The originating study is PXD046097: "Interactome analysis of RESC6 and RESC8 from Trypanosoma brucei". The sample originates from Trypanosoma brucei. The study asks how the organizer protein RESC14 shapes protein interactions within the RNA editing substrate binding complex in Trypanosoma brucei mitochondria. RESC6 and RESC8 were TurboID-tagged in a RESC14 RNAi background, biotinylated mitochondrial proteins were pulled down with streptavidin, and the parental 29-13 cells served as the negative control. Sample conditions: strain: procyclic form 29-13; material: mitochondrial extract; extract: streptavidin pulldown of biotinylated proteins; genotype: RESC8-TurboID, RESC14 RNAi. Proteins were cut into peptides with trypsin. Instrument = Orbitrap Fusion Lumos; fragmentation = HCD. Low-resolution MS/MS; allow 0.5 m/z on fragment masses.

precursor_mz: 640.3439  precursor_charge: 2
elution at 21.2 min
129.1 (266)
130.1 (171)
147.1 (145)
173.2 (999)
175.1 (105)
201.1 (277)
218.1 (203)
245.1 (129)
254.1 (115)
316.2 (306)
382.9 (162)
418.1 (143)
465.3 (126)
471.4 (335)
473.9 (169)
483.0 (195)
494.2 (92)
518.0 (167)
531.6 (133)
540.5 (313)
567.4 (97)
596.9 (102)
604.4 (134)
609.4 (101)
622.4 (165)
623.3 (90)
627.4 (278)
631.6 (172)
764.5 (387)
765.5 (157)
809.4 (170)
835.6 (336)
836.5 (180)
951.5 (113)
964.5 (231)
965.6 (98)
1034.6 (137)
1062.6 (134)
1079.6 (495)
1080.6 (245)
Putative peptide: SLDEAHRPGVAK
Assignment confidence: firm, 99%
Theoretical neutral mass: 1278.6680 Da | Precursor mass error: +4.1 ppm | Share of listed intensity explained: 78% | Bond coverage: 9 of 11 | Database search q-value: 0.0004 | From protein: DUF7759 domain-containing protein (Tb04.3M17.610, Q584J4) | Residues whose order the peaks leave open: P8-V10
Fragment assignments: 129.1 (y1-H2O), 147.1 (y1), 173.2 (a2), 201.1 (b2), 218.1 (y2), 316.2 (b3), 382.9 (y7^2+), 471.4 (y5), 483.0 (y9^2+), 540.5 (y10^2+), 567.4 (b11^2+), 596.9 (y11^2+), 609.4 (y6-H2O), 627.4 (y6), 631.6 (precursor-H2O^2+), 764.5 (y7), 765.5 (y7 13C), 809.4 (b7), 835.6 (y8), 836.5 (y8 13C), 964.5 (y9), 965.6 (y9 13C), 1034.6 (a10), 1062.6 (b10), 1079.6 (y10), 1080.6 (y10 13C)